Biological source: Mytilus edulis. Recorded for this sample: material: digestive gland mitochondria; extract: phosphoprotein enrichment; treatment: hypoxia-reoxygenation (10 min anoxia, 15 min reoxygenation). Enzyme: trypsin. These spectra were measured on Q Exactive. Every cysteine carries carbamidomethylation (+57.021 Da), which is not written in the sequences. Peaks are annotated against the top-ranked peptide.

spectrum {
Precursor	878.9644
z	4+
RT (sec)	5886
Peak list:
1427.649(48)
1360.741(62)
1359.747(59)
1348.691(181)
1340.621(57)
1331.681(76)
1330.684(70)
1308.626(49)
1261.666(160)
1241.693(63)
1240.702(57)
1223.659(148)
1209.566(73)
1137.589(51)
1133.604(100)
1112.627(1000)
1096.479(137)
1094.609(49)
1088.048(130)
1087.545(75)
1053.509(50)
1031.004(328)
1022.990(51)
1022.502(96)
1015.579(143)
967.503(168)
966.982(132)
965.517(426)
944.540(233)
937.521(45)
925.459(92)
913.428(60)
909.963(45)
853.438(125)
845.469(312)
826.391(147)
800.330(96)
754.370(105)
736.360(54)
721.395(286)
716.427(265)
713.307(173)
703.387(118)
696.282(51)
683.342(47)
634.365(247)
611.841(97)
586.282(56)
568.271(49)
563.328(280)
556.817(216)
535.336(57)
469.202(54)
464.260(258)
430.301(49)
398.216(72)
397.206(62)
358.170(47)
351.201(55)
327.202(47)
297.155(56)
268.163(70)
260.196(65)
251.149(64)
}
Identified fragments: 251.15 [internal IH], 260.20 [y2], 268.16 [internal PAV], 297.16 [internal PAQ], 327.20 [b3], 358.17 [internal GTQA], 397.21 [internal PAVE], 430.30 [y4], 464.26 [b4], 535.34 [a5], 556.82 [y11²⁺], 563.33 [b5], 611.84 [y12-H2O²⁺], 634.37 [b6], 703.39 [b7-H2O], 713.31 [internal PKDENE], 716.43 [y7], 721.40 [b7], 845.47 [y8], 937.52 [a9], 944.54 [y9], 965.52 [b9], 1015.58 [y10], 1031.00 [b19²⁺], 1087.55 [b20²⁺], 1088.05 [b20²⁺+i], 1094.61 [y11-H2O], 1112.63 [y11], 1133.60 [b11], 1223.66 [y12-NH3], 1261.67 [b12], 1330.68 [b13-H2O], 1331.68 [b13-NH3], 1348.69 [b13]
Assignment: NVIHVASPFPAQSPKDENEIVQPAVEGTQAVLK
Match confidence: 0.99
Modified residues: none; Calculated mass: 3511.8311 Da; Precursor error: -0.7 ppm; Share of listed intensity explained: 72%; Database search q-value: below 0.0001; Protein match: NAD-dependent epimerase/dehydratase domain-containing protein (MEDL_32712, A0A8S3SEA7); Residues: 83-115; Taxon: Mytilus edulis; Order not fixed by the main ion series: N1-I3, P8-F9, P10-A11, P14-E19, V21-Q22, G27-Q29, A30-V31, L32-K33